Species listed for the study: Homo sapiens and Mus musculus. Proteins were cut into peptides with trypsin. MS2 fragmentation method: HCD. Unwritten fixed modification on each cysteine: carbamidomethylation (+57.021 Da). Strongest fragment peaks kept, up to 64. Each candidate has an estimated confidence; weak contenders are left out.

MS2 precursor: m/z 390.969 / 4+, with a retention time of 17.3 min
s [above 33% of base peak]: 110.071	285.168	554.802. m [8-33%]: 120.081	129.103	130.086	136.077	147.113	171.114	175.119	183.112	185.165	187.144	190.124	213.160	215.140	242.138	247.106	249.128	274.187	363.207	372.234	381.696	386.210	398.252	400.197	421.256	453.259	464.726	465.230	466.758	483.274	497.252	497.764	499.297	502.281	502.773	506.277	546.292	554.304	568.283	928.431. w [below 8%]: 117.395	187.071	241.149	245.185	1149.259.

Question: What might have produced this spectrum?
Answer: {"RQPAPPREAHFVR": "99%"}

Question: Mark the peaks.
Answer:
110.071,immonium H
120.081,immonium F
175.119,y1
274.187,y2
285.168,b2
421.256,y3
453.259,b4
466.758,b8++
497.764,y8-NH3++
502.281,b9++
506.277,y8++
546.292,y9-NH3++
554.802,y9++

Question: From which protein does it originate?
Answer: Large ribosomal subunit protein eL21 (RPL21, P46778, Homo sapiens), residues 130 to 142; it is shared, with other genes numbering 1.

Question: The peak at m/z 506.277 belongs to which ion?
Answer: The peak at m/z 506.277 is assigned to y8++, which represents the last 8 residues (PREAHFVR), charge 2+.

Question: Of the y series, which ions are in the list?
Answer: y1, y2, y3, y8 and y9.

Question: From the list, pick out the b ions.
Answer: b2, b4, b8 and b9.